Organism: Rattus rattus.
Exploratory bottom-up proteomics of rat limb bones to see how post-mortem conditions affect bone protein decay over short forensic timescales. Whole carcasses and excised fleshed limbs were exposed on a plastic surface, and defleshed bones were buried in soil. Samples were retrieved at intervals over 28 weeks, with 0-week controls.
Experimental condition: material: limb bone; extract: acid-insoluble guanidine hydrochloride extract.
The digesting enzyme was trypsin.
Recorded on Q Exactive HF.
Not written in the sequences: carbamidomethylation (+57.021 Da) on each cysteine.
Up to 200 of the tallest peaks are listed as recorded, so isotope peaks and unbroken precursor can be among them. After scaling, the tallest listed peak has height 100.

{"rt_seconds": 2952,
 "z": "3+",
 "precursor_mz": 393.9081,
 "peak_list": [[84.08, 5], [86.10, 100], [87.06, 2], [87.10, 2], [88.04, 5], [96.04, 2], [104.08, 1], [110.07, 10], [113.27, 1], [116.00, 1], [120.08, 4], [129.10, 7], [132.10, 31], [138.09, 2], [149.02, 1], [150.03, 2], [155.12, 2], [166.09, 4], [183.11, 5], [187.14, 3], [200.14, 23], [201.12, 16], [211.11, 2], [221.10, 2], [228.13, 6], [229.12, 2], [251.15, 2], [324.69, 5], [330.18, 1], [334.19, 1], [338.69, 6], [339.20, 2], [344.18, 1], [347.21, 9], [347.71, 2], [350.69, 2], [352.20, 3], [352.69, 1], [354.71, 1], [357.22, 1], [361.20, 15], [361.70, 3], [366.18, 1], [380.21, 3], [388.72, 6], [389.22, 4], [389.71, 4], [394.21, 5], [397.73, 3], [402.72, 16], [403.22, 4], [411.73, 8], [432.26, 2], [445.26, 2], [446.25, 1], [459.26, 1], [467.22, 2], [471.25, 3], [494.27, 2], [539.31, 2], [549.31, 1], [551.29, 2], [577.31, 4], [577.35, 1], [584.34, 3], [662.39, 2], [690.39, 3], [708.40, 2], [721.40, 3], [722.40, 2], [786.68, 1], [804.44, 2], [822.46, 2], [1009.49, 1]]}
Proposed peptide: NLKDLHTLIL
Reliability: 99%
Also possible: nothing close
PTMs: none; Molecular formula: C54H94N14O15; Explained intensity: 71%; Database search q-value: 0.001; Measured neutral mass: 1178.702 Da; Peptide ends: one end was not made by the enzyme
Matched peaks: 132.10 = y1+, 228.13 = b2+, 471.25 = b4+, 584.34 = b5+, 721.40 = b6+, 361.20 = b6++, 411.73 = b7++, 211.11 = b2-NH3+, 339.20 = b3-NH3+, 352.20 = b6-H2O++, 352.69 = b6-NH3++, 804.44 = b7-H2O+, 402.72 = b7-H2O++, 459.26 = b8-H2O++, 87.06 = a1+, 200.14 = a2+, 201.12 = int DL-CO, 229.12 = int DL, 251.15 = int LH, 357.22 = int LKD, 366.18 = int DLH, 467.22 = int DLHT, 494.27 = int KDLH, 84.08 = K-NH3 immonium, 86.10 = L/I immonium, 88.04 = D immonium, 110.07 = H immonium, 87.10 = L/I immonium M+1, 361.70 = b6++ M+1, 403.22 = b7-H2O++ M+1, 722.40 = b6+ M+1